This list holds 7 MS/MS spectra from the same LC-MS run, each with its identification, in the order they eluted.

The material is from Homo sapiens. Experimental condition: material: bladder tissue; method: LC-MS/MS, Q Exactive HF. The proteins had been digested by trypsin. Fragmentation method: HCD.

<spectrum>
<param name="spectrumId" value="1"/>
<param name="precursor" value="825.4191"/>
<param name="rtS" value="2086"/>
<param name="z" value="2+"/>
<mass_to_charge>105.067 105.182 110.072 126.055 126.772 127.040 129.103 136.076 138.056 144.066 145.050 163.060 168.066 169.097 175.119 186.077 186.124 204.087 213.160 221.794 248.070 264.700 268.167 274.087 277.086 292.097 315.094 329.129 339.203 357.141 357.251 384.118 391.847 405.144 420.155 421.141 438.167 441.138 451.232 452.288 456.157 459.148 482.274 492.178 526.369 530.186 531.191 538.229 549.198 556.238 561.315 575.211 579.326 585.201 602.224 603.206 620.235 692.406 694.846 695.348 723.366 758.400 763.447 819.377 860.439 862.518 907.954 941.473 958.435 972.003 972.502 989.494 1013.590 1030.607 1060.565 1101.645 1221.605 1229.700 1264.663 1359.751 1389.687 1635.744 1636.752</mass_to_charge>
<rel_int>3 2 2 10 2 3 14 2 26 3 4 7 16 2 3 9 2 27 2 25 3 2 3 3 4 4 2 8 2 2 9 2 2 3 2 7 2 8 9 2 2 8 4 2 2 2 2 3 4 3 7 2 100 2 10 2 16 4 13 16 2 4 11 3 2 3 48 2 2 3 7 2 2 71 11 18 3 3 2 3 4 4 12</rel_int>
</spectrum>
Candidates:
1) GSM(ox)EQAPAVALPPTHK (confidence 99%)
Annotation: immonium H 110.072, y1-H2O 129.103, internal AP 169.097, internal PAV 268.167, b3-H2O 274.087, internal M(ox)E 277.086, b3 292.097, internal APAV 339.203, b4-CH4SO 357.141, internal M(ox)EQ 405.144, b4 421.141, internal PAVAL 452.288, y4 482.274, internal SM(ox)EQ 492.178, b5-H2O 531.191, b5 549.198, b6-CH4SO 556.238, y5-H2O 561.315, y5 579.326, b6-H2O 602.224, b6-NH3 603.206, b6 620.235, y6 692.406, y7 763.447, y8 862.518, b10 958.435, y10-NH3 1013.590, y10 1030.607, y11 1101.645, y12 1229.700

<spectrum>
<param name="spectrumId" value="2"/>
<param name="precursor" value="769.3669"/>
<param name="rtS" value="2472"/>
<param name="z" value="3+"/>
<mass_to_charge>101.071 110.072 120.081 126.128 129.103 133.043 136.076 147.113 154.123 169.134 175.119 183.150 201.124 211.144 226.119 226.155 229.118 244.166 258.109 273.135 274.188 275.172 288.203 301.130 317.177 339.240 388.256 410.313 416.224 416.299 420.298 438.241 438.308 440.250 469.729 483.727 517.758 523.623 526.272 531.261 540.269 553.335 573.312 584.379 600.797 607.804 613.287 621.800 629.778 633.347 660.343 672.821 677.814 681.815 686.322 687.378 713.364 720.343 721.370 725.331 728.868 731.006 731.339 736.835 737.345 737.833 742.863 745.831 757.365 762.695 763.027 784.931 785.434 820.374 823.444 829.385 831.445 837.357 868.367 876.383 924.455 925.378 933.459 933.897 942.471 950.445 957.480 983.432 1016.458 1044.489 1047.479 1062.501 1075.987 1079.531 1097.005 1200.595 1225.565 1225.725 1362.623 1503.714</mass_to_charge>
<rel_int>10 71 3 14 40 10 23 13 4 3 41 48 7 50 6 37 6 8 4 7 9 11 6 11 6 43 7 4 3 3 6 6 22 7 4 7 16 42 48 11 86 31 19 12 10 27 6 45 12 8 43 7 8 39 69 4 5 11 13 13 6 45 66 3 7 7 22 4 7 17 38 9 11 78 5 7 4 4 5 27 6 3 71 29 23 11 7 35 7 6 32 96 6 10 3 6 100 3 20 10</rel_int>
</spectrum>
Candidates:
1) (ac)-IGKVDC(cam)TQHYELC(cam)SGNQVR (confidence 90%)
Annotation: immonium Q 101.071, immonium H 110.072, immonium C(cam) 133.043, immonium Y 136.076, y1 175.119, y2 274.188, y5 573.312, y10++ 613.287, y6 660.343, y11++ 681.815, y12-H2O++ 736.835, y7 820.374, y14++ 876.383, y15-NH3++ 925.378, y8 933.459, y15++ 933.897, y16++ 983.432, y9-H2O 1044.489, y17++ 1047.479, y9 1062.501, y18++ 1075.987, y10 1225.565, y11 1362.623

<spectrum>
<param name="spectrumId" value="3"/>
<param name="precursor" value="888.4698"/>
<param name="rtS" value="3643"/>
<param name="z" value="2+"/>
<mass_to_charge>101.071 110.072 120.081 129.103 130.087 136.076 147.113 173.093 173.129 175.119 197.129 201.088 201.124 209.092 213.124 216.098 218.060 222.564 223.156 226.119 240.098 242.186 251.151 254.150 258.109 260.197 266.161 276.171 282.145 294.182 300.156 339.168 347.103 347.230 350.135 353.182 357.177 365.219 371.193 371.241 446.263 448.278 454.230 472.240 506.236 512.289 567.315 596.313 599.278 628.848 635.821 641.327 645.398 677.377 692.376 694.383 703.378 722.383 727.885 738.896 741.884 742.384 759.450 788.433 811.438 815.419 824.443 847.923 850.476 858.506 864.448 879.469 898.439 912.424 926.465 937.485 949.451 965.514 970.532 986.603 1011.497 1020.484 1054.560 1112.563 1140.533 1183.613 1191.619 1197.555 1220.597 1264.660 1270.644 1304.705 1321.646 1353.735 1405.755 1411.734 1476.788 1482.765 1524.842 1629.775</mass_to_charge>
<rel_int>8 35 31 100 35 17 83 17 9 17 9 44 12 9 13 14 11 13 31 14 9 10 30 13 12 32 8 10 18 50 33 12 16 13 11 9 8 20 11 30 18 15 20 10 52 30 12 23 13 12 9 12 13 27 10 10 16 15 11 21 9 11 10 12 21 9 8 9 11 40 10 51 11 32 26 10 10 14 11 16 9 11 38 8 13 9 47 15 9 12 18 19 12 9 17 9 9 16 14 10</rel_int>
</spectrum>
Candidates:
1) EAVATLHKDGIEFAFK (confidence 99%)
Annotation: immonium H 110.072, immonium F 120.081, y1-H2O 129.103, y1-NH3 130.087, y1 147.113, a2 173.093, b2 201.088, internal LH-CO 223.156, internal LH 251.151, internal HK 266.161, y2-H2O 276.171, b3-H2O 282.145, y2 294.182, b3 300.156, b4-H2O 353.182, y3 365.219, b4 371.193, b5-H2O 454.230, b5 472.240, y4 512.289, b6-H2O 567.315, y10++ 596.313, y5 641.327, y12-H2O++ 694.383, y12++ 703.378, b7 722.383, y13++ 738.896, b14++ 741.884, b14++ 13C 742.384, y14++ 788.433, y7 811.438, b15++ 815.419, b8 850.476, p-H2O++ 879.469, y8 926.465, b9 965.514, y9 1054.560, y10 1191.619, b12 1264.660, y11 1304.705, y12 1405.755, b13 1411.734, y13 1476.788, b14 1482.765

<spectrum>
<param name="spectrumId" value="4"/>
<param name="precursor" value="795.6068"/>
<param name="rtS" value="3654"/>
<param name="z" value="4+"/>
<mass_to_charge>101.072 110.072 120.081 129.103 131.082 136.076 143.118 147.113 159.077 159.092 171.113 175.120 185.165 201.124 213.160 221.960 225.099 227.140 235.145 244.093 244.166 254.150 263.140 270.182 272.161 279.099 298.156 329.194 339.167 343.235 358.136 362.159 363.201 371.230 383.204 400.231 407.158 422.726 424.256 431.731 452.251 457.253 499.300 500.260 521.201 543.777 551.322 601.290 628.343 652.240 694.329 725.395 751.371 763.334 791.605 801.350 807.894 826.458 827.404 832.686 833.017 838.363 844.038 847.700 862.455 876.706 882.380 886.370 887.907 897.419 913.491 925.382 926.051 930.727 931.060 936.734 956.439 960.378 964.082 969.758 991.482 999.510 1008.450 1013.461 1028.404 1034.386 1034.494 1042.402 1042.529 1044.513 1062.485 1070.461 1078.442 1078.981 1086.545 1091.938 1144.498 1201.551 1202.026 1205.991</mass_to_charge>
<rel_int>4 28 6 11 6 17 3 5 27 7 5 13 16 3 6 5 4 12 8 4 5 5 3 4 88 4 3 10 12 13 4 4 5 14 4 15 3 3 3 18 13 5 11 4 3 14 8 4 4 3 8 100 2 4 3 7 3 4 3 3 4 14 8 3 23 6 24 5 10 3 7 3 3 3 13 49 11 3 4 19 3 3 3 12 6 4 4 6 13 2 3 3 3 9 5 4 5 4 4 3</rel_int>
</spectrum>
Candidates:
1) TGLVYDQNMMNHC(cam)NLWDSHHPEVPQR selected as M+1 (confidence 90%)
Annotation: immonium Q 101.072, immonium H 110.072, a2 131.082, immonium Y 136.076, internal GL-CO 143.118, b2 159.077, immonium W 159.092, internal GL 171.113, y1 175.120, internal LV-CO 185.165, internal LV 213.160, internal SH 225.099, internal VY-CO 235.145, internal DQ 244.093, a3 244.166, b3-H2O 254.150, internal VY 263.140, internal GLV 270.182, b3 272.161, internal YD 279.099, a4 343.235, internal DQN 358.136, internal SHH 362.159, y6++ 363.201, b4 371.230, y3-NH3 383.204, y3 400.231, internal YDQ 407.158, y7-H2O++ 422.726, y7++ 431.731, y4 499.300, y8++ 500.260, internal YDQN 521.201, y9++ 543.777, y10++ 601.290, y5 628.343, y11++ 694.329, y6 725.395, y18+++ 763.334, y19+++ 801.350, y13++ 807.894, y20+++ 844.038, y7 862.455, y21+++ 882.380, y14++ 887.907, y22+++ 936.734, y15++ 956.439, y23+++ 969.758, y8 999.510, y16++ 1013.461, y17-NH3++ 1070.461, y17++ 1078.981, y9 1086.545, y18++ 1144.498

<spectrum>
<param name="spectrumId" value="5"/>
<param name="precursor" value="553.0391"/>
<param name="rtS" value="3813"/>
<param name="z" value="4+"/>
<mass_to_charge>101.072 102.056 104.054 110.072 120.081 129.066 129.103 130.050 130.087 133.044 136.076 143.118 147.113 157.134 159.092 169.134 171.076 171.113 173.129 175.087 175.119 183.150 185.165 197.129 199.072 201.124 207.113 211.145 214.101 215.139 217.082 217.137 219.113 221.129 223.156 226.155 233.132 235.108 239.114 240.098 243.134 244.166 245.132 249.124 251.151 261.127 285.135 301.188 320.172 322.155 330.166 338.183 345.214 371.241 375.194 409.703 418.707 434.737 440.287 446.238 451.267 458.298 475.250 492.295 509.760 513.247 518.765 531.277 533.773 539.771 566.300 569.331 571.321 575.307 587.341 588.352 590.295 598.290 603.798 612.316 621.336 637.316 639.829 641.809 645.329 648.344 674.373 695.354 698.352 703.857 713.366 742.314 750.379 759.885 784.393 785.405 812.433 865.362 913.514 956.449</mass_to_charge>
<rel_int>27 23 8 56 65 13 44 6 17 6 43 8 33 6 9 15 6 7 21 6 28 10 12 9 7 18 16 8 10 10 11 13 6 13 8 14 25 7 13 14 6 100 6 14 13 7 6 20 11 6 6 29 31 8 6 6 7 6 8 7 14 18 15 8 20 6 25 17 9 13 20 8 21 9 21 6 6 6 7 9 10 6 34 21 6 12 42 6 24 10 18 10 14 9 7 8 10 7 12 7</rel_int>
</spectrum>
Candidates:
1) VTHLFDVHSLEQQSEITPK selected as M+1 (confidence 90%)
Annotation: immonium Q 101.072, immonium E 102.056, immonium H 110.072, immonium F 120.081, y1-H2O 129.103, y1-NH3 130.087, y1 147.113, a2 173.129, internal IT-H2O 197.129, internal SE-H2O 199.072, b2 201.124, internal IT 215.139, internal SE 217.082, internal HL-CO 223.156, y2-H2O 226.155, internal TH 239.114, internal LE 243.134, y2 244.166, internal HL 251.151, b3-H2O 320.172, internal SLE 330.166, b3 338.183, y3 345.214, y4-H2O 440.287, b4 451.267, y4 458.298, b8++ 475.250, b9-H2O++ 509.760, internal HLFD 513.247, b9++ 518.765, b10-H2O++ 566.300, y5-H2O 569.331, b10++ 575.307, y5 587.341, b11++ 639.829, y6 674.373, b6-H2O 695.354, b12++ 703.857, b6 713.366, y7-NH3 785.405, b7 812.433

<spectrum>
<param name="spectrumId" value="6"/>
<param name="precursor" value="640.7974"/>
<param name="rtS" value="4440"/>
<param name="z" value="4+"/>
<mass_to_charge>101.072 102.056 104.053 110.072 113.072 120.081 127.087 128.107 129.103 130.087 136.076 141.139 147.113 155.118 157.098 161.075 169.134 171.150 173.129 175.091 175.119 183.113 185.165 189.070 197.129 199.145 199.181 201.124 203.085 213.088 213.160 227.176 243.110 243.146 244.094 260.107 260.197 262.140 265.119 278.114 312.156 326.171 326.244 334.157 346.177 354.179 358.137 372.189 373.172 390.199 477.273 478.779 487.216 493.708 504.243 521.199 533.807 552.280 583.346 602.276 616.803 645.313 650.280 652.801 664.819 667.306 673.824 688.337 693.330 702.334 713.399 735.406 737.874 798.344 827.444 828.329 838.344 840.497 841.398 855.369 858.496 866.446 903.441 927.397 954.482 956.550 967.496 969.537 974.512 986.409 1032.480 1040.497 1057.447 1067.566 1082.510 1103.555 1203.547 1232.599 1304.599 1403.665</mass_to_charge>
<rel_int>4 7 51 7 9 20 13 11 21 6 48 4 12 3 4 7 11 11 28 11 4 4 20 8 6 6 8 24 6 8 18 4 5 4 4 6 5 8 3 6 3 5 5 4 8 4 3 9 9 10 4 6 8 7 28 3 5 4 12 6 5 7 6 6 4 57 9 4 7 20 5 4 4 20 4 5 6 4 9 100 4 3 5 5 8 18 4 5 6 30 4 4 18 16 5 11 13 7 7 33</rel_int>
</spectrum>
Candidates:
1) VTYLVHNFEEGGGVAMGMYNQDK selected as M+1 (confidence 90%)
Annotation: immonium Q 101.072, immonium E 102.056, immonium M 104.053, immonium H 110.072, immonium F 120.081, y1-H2O 129.103, y1-NH3 130.087, immonium Y 136.076, y1 147.113, internal GV 157.098, internal MG-CO 161.075, a2 173.129, internal AM-CO 175.091, b2-H2O 183.113, internal LV-CO 185.165, internal MG 189.070, b2 201.124, internal AM 203.085, internal LV 213.160, internal NQ 243.110, internal QD 244.094, internal AMG 260.107, y2 262.140, internal TY 265.119, internal YN 278.114, y5++ 334.157, b3-H2O 346.177, internal NQD 358.137, y3-H2O 372.189, y3-NH3 373.172, y3 390.199, b4 477.273, y4-NH3 487.216, y8++ 493.708, y4 504.243, internal YNQD 521.199, b9++ 552.280, b10++ 616.803, b11++ 645.313, y5-NH3 650.280, b12-H2O++ 664.819, y5 667.306, b12++ 673.824, b13-H2O++ 693.330, b13++ 702.334, b6 713.399, y6 798.344, b7 827.444, y7-NH3 838.344, y7 855.369, b8 974.512, y8 986.409, y9 1057.447, b9 1103.555, b10 1232.599, b13 1403.665

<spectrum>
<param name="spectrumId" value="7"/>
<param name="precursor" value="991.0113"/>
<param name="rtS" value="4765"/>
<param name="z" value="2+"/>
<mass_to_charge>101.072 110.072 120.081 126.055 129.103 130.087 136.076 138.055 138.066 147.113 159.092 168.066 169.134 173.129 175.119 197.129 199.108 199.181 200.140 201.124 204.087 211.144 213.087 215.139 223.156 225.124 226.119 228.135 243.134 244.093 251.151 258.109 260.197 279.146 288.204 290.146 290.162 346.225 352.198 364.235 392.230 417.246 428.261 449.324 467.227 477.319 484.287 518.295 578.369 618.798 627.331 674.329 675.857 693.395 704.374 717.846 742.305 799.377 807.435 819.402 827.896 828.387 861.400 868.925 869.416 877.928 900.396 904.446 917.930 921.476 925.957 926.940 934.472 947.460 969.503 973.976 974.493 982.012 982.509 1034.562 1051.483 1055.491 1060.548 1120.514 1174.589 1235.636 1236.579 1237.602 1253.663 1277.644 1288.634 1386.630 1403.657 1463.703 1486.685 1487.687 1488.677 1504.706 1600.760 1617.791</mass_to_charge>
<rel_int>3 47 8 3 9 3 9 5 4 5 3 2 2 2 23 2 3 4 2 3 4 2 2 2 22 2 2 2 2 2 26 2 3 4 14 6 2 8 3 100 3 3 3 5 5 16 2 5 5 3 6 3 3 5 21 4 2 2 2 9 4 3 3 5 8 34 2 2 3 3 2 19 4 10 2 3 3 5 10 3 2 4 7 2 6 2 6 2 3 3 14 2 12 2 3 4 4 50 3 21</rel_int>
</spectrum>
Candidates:
1) LLHITDNNLQDWTEIR (confidence 99%)
Annotation: immonium Q 101.072, immonium H 110.072, immonium W 159.092, y1 175.119, internal IT-H2O 197.129, a2 199.181, internal NL-CO 200.140, internal IT 215.139, internal LH-CO 223.156, internal EI-H2O 225.124, internal NL 228.135, internal EI 243.134, internal QD 244.093, internal LH 251.151, y2 288.204, b3-H2O 346.225, internal HIT 352.198, b3 364.235, y3 417.246, a4 449.324, internal HITD 467.227, b4 477.319, y4 518.295, b5 578.369, b6 693.395, y5 704.374, b7 807.435, y6 819.402, y14-H2O++ 868.925, y14-NH3++ 869.416, y14++ 877.928, b8-NH3 904.446, b8 921.476, y15-NH3++ 925.957, y15++ 934.472, y7 947.460, p-H2O++ 982.012, p-NH3++ 982.509, b9 1034.562, y8 1060.548, y9 1174.589, b11 1277.644, y10 1288.634, y11-NH3 1386.630, y11 1403.657, y12-H2O 1486.685, y12-NH3 1487.687, y12 1504.706, y13-NH3 1600.760, y13 1617.791